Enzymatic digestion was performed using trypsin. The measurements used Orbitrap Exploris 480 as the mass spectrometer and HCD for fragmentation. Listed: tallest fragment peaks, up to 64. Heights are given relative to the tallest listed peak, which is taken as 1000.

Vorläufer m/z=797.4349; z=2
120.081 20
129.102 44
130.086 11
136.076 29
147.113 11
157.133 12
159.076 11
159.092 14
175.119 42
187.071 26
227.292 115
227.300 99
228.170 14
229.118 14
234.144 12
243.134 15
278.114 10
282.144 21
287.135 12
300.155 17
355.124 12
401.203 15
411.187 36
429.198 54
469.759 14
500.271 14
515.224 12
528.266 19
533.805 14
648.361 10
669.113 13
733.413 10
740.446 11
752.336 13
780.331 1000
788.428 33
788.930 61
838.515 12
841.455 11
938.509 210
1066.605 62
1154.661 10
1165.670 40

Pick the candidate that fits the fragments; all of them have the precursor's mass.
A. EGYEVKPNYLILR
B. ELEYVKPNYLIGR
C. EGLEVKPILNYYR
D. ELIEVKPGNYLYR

C, that is, EGLEVKPILNYYR.

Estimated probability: 0.99
Peak annotations: 938.509 [y7], 1066.605 [y8], 788.930 [precursor-18^2 13C], 429.198 [b4], 175.119 [y1], 1165.670 [y9], 411.187 [b4-18], 788.428 [precursor-18^2], 136.076 [imm. Y], 187.071 [b2], 282.144 [b3-18], 528.266 [b5], 300.155 [b3], 401.203 [a4], 500.271 [a5], 533.805 [y8^2], 469.759 [y7^2], 841.455 [y6], 159.076 [a2]